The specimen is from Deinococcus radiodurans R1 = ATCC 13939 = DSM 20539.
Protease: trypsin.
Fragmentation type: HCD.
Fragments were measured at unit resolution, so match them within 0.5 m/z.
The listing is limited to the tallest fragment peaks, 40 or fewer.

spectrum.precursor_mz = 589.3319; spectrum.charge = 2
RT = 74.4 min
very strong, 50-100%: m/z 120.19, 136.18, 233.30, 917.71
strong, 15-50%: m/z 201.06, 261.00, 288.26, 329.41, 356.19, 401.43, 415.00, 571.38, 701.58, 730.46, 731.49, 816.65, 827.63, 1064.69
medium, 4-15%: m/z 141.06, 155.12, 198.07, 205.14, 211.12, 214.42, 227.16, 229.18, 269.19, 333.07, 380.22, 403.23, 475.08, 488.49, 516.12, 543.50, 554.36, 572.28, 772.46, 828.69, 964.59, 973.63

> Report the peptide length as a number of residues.
11 residues long.

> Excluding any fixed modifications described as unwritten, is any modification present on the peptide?
No modification to report.

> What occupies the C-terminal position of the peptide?
Arginine, written R.

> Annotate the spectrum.
288.26 = y2, 401.43 = y3, 543.50 = y5, 701.58 = y7, 816.65 = y8, 917.71 = y9, 1064.69 = y10, 261.00 = b2, 233.30 = a2, 120.19 = imm F

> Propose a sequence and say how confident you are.
IFTDGTAALLR
Confidence in the match: 0.99

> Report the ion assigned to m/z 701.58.
For m/z 701.58, the assignment is y7: the last 7 residues (GTAALLR), charge 1+.

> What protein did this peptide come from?
Methyltransferase (DR_1694, Q9RTR2), residues 299 to 309.

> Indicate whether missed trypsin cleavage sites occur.
None were missed.